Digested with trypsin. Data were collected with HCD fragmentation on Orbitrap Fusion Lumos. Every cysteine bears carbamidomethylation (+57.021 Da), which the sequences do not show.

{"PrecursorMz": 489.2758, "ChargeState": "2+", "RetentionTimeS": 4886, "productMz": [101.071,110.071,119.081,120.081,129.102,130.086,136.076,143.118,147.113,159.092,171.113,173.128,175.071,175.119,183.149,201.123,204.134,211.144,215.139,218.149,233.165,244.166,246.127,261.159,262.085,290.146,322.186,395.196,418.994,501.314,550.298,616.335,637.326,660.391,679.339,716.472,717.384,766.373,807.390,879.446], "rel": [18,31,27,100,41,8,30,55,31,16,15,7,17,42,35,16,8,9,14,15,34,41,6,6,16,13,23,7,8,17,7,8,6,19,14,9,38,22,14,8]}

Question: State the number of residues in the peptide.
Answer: Number of residues: 8.

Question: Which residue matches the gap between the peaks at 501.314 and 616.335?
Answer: Subtraction gives 115.021, which matches the residue mass of aspartate (D) (115.027).

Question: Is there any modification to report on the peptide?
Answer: None.

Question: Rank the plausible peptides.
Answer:
1. LFTDLVNR (98%)

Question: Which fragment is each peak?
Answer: {"120.081": "immonium F", "175.119": "y1", "233.165": "a2", "261.159": "b2", "501.314": "y4", "616.335": "y5", "717.384": "y6"}

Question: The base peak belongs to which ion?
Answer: The signal at m/z 120.081 is annotated immonium F: the immonium ion of phenylalanine.

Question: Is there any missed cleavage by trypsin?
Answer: Zero missed sites.

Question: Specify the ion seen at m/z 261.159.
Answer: The ion b2 gives the peak at m/z 261.159; it corresponds to the first 2 residues (LF), charge 1+.

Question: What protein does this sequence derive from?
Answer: Zinc finger, C3H1-type containing (Zfc3h1, B2RT41), residues 1811 to 1818.